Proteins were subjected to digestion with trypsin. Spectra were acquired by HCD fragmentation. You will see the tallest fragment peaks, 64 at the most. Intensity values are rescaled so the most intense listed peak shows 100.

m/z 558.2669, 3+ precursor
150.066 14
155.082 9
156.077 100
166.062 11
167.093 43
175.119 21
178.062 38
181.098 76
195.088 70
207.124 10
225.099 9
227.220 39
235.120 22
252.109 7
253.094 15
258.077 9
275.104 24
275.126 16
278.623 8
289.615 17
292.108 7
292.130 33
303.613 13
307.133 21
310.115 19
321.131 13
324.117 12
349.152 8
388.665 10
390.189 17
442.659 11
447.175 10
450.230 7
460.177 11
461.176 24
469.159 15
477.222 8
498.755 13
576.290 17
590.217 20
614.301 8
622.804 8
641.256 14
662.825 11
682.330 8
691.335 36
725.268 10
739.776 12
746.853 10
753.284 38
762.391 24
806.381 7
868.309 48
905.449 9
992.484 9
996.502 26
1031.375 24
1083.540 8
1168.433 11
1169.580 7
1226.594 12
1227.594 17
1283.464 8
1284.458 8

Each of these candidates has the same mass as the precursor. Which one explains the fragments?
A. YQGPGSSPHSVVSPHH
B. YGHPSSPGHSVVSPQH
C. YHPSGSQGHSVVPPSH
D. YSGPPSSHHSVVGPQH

It's A: YQGPGSSPHSVVSPHH. Looking at matched b and y ions, we get 15 for A, 1 for B, 1 for C and 1 for D.

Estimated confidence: 99%
Peaks accounted for: 156.077 [y1]; 390.189 [y3]; 477.222 [y4]; 576.290 [y5]; 762.391 [y7]; 450.230 [y8^2+]; 996.502 [y9]; 498.755 [y9^2+]; 1083.540 [y10]; 1227.594 [y12]; 614.301 [y12^2+]; 662.825 [y13^2+]; 691.335 [y14^2+]; 292.130 [b2]; 349.152 [b3]; 275.126 [y2-18]; 746.853 [y15-17^2+]; 275.104 [b2-17]